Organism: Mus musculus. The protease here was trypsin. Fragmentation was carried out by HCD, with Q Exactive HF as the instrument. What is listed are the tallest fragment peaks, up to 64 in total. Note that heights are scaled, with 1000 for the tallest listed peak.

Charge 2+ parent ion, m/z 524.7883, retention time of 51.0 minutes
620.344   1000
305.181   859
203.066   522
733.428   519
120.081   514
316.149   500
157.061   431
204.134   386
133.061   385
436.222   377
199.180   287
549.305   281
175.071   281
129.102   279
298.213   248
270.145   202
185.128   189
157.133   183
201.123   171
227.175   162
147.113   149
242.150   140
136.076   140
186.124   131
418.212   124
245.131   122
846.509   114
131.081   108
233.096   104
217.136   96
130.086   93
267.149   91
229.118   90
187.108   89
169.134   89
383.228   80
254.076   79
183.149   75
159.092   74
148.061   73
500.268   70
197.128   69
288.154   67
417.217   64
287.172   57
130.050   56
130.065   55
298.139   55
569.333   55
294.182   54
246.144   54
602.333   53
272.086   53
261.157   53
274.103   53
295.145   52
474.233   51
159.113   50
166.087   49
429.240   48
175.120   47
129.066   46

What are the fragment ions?
- 147.113: y1
- 204.134: y2
- 305.181: y3
- 436.222: y4
- 549.305: y5
- 620.344: y6
- 733.428: y7
- 846.509: y8
- 203.066: b2
- 316.149: b3
- 500.268: b5
- 129.102: y1-H2O
- 130.086: y1-NH3
- 186.124: y2-H2O
- 187.108: y2-NH3
- 287.172: y3-H2O
- 418.212: y4-H2O
- 602.333: y6-H2O
- 298.139: b3-H2O
- 175.071: a2
- 288.154: a3
- 157.133: internal-LA-CO
- 185.128: internal-LA
- 199.180: internal-LL-CO
- 201.123: internal-DL-CO
- 217.136: internal-LM-CO
- 227.175: internal-LL
- 229.118: internal-DL
- 233.096: internal-MT
- 245.131: internal-LM
- 298.213: internal-LLA
- 417.217: internal-ALMT

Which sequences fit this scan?
SDLLALMTGK, probability 99%

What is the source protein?
Sterol carrier protein 2 (Scp2, P32020), residues 502 to 511.